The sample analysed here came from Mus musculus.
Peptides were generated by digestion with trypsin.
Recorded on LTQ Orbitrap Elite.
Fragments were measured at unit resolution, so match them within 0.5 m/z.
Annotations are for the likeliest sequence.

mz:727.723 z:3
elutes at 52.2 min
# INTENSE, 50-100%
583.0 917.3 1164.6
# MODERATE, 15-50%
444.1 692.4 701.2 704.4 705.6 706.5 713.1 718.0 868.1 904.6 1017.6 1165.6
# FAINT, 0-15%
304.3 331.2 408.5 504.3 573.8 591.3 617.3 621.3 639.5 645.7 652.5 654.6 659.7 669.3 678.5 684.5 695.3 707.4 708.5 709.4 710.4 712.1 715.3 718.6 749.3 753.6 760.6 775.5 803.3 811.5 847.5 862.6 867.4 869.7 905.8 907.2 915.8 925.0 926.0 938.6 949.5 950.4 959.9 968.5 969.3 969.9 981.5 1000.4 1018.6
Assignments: 753.6 y(6), 938.6 y(8), 1164.6 y(10), 583.0 y(10) 2+, 639.5 y(11) 2+, 867.4 y(16) 2+, 917.3 y(17) 2+, 904.6 b(8), 1017.6 b(9), 715.3 b(13) 2+, 331.2 b(2)-H2O, 1018.6 b(9) isotope, 1165.6 y(10) isotope
Ranked matches:
1. YK[Carbamidomethyl]VLNASAIPEGQYIDSKK (confidence 25%)
2. [Carbamidomethyl]-YKVLNASAIPEGQYIDSKK (confidence 15%)
Localization is not certain.